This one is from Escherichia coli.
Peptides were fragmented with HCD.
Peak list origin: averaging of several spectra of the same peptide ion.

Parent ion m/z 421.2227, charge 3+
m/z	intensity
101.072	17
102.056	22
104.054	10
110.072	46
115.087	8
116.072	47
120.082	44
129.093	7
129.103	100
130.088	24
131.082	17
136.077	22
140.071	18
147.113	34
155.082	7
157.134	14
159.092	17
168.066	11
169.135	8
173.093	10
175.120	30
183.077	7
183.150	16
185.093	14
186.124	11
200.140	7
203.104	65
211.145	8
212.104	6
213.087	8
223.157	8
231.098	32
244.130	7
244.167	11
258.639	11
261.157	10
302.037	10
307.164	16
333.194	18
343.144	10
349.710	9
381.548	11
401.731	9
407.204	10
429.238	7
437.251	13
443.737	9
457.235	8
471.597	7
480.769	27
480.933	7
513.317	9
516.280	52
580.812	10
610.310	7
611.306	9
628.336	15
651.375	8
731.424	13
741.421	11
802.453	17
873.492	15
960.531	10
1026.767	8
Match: TEASAALREWK
Est. probability: 99%
Monoisotopic mass: 1260.6463 Da
Share of listed intensity explained: 45%
Bonds covered: 8 of 10
Stretches of unproven order: L7-E9
Fragment matches:
102.056 → Imm-E
129.103 → y1-H2O
130.088 → y1-NH3
147.113 → y1
159.092 → Imm-W
203.104 → a2
213.087 → b2-H2O
231.098 → b2
333.194 → y2
401.731 → y6++
437.251 → y7++
480.769 → y8++
516.280 → y9++
580.812 → y10++
731.424 → y5
802.453 → y6
873.492 → y7
960.531 → y8